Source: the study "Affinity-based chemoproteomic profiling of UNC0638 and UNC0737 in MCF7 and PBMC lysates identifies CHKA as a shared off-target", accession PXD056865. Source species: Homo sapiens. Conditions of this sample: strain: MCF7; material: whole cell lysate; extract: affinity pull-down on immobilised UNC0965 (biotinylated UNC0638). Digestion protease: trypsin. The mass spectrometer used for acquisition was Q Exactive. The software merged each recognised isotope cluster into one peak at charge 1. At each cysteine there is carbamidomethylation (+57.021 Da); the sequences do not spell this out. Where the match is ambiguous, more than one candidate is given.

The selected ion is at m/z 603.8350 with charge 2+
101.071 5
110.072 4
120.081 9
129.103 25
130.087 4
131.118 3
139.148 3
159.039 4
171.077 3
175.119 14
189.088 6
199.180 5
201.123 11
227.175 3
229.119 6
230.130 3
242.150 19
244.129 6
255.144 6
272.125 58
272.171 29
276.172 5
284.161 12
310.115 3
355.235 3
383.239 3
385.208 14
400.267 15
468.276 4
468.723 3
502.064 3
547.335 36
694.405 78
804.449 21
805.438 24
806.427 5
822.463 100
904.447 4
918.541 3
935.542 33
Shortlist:
1) (+43.01)-DLLQFFKPR [fairly high]
Mass error: -0.2 ppm; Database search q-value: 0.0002; Protein's organism: Homo sapiens; Observed mass: 1205.655 Da
Assigned peaks:
101.071: immonium Q
120.081: immonium F
159.039: b1
175.119: y1
199.180: int. LL-CO
227.175: int. LL
242.150: int. LQ
244.129: a2
255.144: y2-NH3
272.125: b2
272.171: y2
276.172: int. FK
355.235: int. LLQ
383.239: y3-NH3
385.208: b3
400.267: y3
468.276: y7++
547.335: y4
694.405: y5
805.438: y6-NH3
822.463: y6
935.542: y7